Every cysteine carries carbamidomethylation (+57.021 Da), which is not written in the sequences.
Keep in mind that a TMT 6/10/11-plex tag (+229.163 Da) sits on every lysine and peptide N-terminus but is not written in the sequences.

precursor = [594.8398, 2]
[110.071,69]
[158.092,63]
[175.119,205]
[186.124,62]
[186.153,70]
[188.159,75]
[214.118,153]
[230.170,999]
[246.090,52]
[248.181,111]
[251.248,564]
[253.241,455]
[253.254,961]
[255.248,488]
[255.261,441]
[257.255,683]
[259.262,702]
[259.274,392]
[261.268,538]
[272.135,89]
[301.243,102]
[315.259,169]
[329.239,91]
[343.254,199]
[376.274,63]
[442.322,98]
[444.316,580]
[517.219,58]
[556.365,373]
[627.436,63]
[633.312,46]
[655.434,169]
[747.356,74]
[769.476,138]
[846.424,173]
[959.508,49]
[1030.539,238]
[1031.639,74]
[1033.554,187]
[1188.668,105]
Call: IVNVNMNR
Confidence: 99%
Modifications: only the fixed ones | Monoisotopic mass: 1187.6648 Da | Precursor error: +0.2 ppm | Matched intensity: 30% | Backbone bonds with an ion: 6 of 7 | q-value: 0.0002 | Taxon: Mytilus galloprovincialis
Labelled peaks:
- 175.119: y1
- 633.312: y5
- 747.356: y6
- 846.424: y7
- 343.254: b1
- 442.322: b2
- 556.365: b3
- 655.434: b4
- 769.476: b5
- 158.092: y1-NH3
- 272.135: y2-NH3
- 517.219: y4-NH3
- 315.259: a1
- 627.436: a4
- 1188.668: precursor
- 230.170: whole tag

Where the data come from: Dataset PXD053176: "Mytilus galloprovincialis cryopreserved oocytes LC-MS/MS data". Species sampled: Mytilus galloprovincialis. The sample: material: oocytes; multiplexed conditions: seawater control, DMSO 1.5 M, ethylene glycol 1.5 M, each cryoprotectant with flash freezing or monitored slow freezing; fraction: 7. Proteins were proteolysed with trypsin. Tandem mass spectra were obtained on LTQ Orbitrap Elite.